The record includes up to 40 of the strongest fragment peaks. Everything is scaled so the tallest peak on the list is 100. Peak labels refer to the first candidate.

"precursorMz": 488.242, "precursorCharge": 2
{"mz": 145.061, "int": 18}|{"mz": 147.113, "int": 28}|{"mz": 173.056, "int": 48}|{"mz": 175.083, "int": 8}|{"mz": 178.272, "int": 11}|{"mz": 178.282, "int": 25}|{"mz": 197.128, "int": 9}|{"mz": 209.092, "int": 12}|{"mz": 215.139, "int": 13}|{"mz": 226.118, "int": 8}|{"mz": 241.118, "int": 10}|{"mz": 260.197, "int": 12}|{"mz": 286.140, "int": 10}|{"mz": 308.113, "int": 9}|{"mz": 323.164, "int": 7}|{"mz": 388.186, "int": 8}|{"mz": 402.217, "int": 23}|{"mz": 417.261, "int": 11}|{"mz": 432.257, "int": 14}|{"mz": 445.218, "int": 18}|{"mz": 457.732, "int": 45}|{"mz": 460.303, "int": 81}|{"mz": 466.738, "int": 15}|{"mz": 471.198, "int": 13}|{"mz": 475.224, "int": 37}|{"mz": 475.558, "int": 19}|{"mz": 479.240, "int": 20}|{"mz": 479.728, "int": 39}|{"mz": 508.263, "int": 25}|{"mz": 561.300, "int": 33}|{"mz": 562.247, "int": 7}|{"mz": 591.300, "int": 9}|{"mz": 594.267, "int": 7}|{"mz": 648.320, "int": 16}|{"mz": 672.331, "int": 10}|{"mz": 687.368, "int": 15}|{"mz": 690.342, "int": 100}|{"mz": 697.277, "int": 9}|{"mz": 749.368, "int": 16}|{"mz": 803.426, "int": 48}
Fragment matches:
147.113 → y1
432.257 → y3
561.300 → y4
690.342 → y5
803.426 → y6
402.217 → y6++
173.056 → b1
286.140 → b2
672.331 → y5-H2O
145.061 → a1
479.240 → p-H2O++
479.728 → p-NH3++
Likeliest peptide: [+43.0058]-EIEEREK (uncertain, 45%); [+43.0058]-ELEEREK (uncertain, 45%)
Mass alone cannot separate the I and L versions.

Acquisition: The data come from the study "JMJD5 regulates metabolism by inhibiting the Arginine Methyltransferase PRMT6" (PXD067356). Species listed for the study: Homo sapiens and Mus musculus. The study asks how the dioxygenase JMJD5 acts on its targets and identifies arginine hydroxylation of ISY1, which then inhibits PRMT6. These runs analyse ISY1 in the presence of wild-type or catalytically dead JMJD5, in triplicate, presumably to detect the JMJD5-dependent hydroxylation. Enzyme: trypsin. Instrument used: Orbitrap Fusion Lumos. Fragmentation used: HCD.